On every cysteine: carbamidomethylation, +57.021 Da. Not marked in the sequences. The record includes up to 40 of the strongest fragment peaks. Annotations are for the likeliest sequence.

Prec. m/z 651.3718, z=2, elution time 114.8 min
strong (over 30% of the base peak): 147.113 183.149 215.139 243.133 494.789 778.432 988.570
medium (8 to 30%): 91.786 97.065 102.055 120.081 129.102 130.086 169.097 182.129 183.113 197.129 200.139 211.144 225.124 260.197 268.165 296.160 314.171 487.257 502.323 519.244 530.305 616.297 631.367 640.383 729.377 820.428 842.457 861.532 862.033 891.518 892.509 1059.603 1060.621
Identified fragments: a1 (102.055), F immonium (120.081), y1-H2O (129.102), y1-NH3 (130.086), y1 (147.113), int. AP (169.097), int. PL-CO (183.149), int. PL (211.144), a2 (215.139), b2-H2O (225.124), b2 (243.133), y2 (260.197), b3-H2O (296.160), b3 (314.171), int. PLFE (487.257), y8++ (494.789), y4 (502.323), int. LFEE (519.244), y9++ (530.305), int. PLFEE (616.297), y5 (631.367), int. PLFEEL (729.377), y6 (778.432), y7 (891.518), y8 (988.570), y9 (1059.603)
Candidate sequences:
* ELAPLFEELIK, confident, 99%
Elemental formula: C62H100N12O18
Theoretical neutral mass: 1300.7279 Da
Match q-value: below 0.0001
From protein: Ragulator complex protein LAMTOR3 (Lamtor3, O88653)
Protein positions: 109-119
Observed mass: 1300.729 Da
Order taken from the database: E1-L2, E8-L9

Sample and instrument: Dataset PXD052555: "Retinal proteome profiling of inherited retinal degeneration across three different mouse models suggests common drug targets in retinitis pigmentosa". The sample was sourced from Mus musculus. Experimental condition: material: retina; genotype: wild type; health: healthy; time: postnatal day 38; setting: dark rearing to postnatal day 28, then cyclic light rearing for 9 days; sex: female. The enzyme used for digestion was trypsin. Precursors were fragmented using HCD; instrument: Q Exactive.